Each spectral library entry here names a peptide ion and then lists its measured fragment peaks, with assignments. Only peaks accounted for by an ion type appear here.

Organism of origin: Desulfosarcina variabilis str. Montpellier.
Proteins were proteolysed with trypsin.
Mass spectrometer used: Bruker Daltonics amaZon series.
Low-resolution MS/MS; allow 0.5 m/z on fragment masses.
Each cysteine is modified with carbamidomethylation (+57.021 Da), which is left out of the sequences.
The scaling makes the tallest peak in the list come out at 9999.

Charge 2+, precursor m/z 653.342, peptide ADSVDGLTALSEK
• 276.18 → 423 = y2
• 355.14 → 1205 = b4-18
• 363.11 → 4754 = y3
• 470.16 → 992 = b5-18
• 476.32 → 1899 = y4
• 488.25 → 2457 = b5
• 547.41 → 1936 = y5
• 560.25 → 2523 = y11(2+)
• 640.48 → 1613 = b7-18
• 644.33 → 9999 = precursor-18(2+)
• 648.38 → 3167 = y6
• 759.46 → 1095 = b8
• 761.48 → 1868 = y7
• 818.52 → 4649 = y8
• 830.30 → 490 = b9
• 925.65 → 2857 = b10-18
• 933.58 → 3485 = y9
• 943.58 → 2716 = b10
• 1159.66 → 673 = b12
Est. probability: 0.99

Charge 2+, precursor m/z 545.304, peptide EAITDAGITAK
• 314.09 → 311 = b3
• 319.16 → 9999 = y3
• 397.19 → 2749 = b4-18
• 432.30 → 836 = y4
• 445.31 → 1599 = y9(2+)
• 489.34 → 4658 = y5
• 512.24 → 2229 = b5-18
• 530.37 → 615 = b5
• 536.35 → 8568 = precursor-18(2+)
• 560.41 → 3994 = y6
• 583.31 → 4133 = b6-18
• 640.27 → 1841 = b7-18
• 657.42 → 226 = y7-18
• 675.38 → 4272 = y7
• 753.41 → 8495 = b8-18
• 758.53 → 709 = y8-18
• 771.48 → 790 = b8
• 776.46 → 5522 = y8
• 854.44 → 901 = b9-18
• 872.44 → 242 = b9
• 889.58 → 477 = y9
Est. probability: 0.99

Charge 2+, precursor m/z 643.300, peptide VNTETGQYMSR
• 213.90 → 261 = b2
• 262.06 → 420 = y2
• 315.08 → 485 = b3
• 393.10 → 500 = y3
• 394.27 → 148 = y3 M+1
• 426.21 → 801 = b4-18
• 444.08 → 237 = b4
• 536.83 → 438 = y9(2+)
• 556.27 → 983 = y4
• 634.69 → 9999 = precursor-18(2+)
• 730.29 → 341 = b7
• 731.45 → 158 = b7 M+1
• 741.34 → 939 = y6
• 842.42 → 1182 = y7
• 1006.42 → 327 = b9-18
• 1072.61 → 405 = y9
• 1073.68 → 262 = y9 M+1
Est. probability: 0.99